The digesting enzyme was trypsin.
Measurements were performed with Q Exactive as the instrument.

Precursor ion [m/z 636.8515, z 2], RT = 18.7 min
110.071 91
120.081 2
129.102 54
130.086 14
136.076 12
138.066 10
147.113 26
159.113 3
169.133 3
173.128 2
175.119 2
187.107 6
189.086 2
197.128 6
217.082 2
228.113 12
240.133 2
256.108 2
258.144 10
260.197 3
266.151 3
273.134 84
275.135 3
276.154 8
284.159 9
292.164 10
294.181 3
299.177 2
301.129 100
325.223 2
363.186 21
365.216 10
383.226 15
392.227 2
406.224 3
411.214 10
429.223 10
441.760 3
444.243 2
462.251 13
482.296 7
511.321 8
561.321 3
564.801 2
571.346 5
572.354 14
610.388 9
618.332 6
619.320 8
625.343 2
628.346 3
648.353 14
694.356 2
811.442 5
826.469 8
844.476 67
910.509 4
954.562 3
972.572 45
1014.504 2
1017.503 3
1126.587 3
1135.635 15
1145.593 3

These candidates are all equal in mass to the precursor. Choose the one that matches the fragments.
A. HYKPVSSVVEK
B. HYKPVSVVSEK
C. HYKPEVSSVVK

Answer: B, HYKPVSVVSEK. b and y ions matched: 11 for A, 16 for B and 7 for C.

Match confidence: firm
Peak identities: 110.07 -> Imm-H, 129.10 -> y1-H2O+, 130.09 -> y1-NH3+, 136.08 -> Imm-Y, 147.11 -> y1+, 159.11 -> internal VS-CO, 169.13 -> internal PV-CO, 187.11 -> internal VS, 189.09 -> internal SE-CO, 197.13 -> internal PV, 217.08 -> internal SE, 258.14 -> y2-H2O+, 266.15 -> internal PVS-H2O, 273.13 -> a2+, 276.15 -> y2+, 284.16 -> internal PVS, 292.16 -> internal YK, 301.13 -> b2+, 325.22 -> internal KPV, 363.19 -> y3+, 383.23 -> internal PVSV, 406.22 -> b7++, 411.21 -> b3-H2O+, 429.22 -> b3+, 444.24 -> y4-H2O+, 462.25 -> y4+, 482.30 -> internal PVSVV, 561.32 -> y5+, 625.34 -> b5+, 648.35 -> y6+, 694.36 -> b6-H2O+, 811.44 -> b7+, 826.47 -> y8-H2O+, 844.48 -> y8+, 910.51 -> b8+, 954.56 -> y9-H2O+, 972.57 -> y9+, 1126.59 -> b10+, 1135.64 -> y10+